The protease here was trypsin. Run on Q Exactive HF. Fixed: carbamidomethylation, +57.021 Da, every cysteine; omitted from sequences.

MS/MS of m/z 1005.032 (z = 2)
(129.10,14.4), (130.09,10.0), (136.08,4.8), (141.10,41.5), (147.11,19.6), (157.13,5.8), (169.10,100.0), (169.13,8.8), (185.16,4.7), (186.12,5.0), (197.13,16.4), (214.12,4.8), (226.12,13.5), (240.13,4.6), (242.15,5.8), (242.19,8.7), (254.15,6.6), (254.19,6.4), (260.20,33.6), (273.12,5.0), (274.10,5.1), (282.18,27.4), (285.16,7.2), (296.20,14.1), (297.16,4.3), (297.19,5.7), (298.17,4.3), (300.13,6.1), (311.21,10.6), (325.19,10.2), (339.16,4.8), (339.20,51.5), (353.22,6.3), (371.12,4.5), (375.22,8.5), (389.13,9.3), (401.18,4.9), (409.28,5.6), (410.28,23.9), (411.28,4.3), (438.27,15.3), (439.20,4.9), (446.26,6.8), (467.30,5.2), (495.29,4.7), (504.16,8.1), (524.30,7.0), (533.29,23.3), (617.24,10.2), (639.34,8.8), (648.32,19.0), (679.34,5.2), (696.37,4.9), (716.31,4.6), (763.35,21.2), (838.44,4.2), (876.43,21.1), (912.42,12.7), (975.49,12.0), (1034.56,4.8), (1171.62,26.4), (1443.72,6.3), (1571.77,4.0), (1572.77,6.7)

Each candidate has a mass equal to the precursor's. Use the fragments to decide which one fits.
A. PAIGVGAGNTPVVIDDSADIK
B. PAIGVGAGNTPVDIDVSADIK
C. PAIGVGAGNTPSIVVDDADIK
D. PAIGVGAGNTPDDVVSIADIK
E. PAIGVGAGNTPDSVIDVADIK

A, that is, PAIGVGAGNTPVVIDDSADIK. The b and y ions that match come to 19 for A, 16 for B, 13 for C, 13 for D and 13 for E.

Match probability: 99%
Matched peaks: 129.10 = y1-H2O, 130.09 = y1-NH3, 141.10 = a2, 147.11 = y1, 169.10 = b2, 169.13 = internal-PV-CO, 197.13 = internal-PV, 214.12 = internal-GVG, 242.15 = internal-AIG, 242.19 = y2-H2O, 254.19 = a3, 260.20 = y2, 273.12 = internal-GNT, 274.10 = internal-DSA, 282.18 = b3, 285.16 = internal-GVGA, 296.20 = internal-PVV, 298.17 = internal-TPV, 300.13 = internal-GAGN, 311.21 = a4, 339.20 = b4, 375.22 = y3, 389.13 = internal-DDSA, 409.28 = internal-PVVI, 410.28 = a5, 438.27 = b5, 446.26 = y4, 467.30 = a6, 495.29 = b6, 524.30 = internal-PVVID, 533.29 = y5, 639.34 = internal-PVVIDD, 648.32 = y6, 763.35 = y7, 838.44 = b10, 876.43 = y8, 975.49 = y9, 1034.56 = b12, 1171.62 = y11, 1443.72 = y14, 1571.77 = y16, 1572.77 = y16 iso1